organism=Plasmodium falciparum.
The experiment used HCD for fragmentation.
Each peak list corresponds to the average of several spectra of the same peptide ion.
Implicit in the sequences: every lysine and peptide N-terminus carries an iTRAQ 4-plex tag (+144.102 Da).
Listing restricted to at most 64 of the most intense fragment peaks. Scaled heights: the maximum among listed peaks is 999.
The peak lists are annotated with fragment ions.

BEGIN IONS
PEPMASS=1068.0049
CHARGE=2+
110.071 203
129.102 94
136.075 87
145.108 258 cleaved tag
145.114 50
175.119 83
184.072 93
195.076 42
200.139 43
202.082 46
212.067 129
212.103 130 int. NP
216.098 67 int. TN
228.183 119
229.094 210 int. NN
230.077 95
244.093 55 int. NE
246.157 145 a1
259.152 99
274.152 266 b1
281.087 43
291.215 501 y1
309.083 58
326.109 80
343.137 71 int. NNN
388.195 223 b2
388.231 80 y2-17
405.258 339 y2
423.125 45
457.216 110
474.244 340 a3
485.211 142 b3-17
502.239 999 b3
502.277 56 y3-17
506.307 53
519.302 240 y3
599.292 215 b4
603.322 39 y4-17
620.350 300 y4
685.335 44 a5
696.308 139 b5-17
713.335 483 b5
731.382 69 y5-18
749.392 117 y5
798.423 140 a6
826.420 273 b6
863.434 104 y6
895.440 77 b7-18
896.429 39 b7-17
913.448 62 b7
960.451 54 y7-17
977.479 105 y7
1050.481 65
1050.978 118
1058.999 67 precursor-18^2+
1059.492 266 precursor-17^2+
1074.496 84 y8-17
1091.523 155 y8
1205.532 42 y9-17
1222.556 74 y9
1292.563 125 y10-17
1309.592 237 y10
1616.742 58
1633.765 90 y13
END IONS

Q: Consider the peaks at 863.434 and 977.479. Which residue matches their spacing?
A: The residue matching the gap of 114.045 is asparagine (N), residue mass 114.043.

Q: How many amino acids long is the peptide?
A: A total of 16 residues.

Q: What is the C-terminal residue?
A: Residue: lysine (K).

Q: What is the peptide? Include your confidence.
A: ENNPNISMNNNETNNK 99%

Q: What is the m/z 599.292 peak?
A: m/z 599.292 represents b4, namely the first 4 residues (ENNP), charge 1+.

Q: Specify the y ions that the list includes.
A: y1, y2, y3, y4, y5, y6, y7, y8, y9, y10 and y13.

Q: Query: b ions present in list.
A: b1, b2, b3, b4, b5, b6 and b7.